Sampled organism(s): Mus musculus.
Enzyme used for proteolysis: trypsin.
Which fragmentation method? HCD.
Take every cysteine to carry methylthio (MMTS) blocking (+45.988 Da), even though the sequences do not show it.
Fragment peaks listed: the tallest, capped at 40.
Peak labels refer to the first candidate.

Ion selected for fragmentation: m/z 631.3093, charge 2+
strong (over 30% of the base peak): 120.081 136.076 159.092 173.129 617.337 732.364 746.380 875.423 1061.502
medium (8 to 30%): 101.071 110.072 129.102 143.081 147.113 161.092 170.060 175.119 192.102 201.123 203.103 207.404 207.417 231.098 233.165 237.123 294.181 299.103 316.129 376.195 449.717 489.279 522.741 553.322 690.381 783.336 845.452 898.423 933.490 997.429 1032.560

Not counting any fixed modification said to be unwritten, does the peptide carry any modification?
No modifications to list.

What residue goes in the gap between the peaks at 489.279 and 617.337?
The step is 128.058; glutamine (Q) has residue mass 128.059 and matches it.

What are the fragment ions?
ion	m/z
y1	175.12
y3	376.20
y4	489.28
y5	617.34
y6	746.38
y7	875.42
y8	1061.50
b2	201.12
y8-NH3^2	522.74
a2	173.13
internal-WE	316.13
Q immonium	101.07
W immonium	159.09

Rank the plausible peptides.
SIWEEQINSR (99%)

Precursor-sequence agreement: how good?
The calculated m/z equals 631.3122; accordingly, the error equals -4.6 ppm.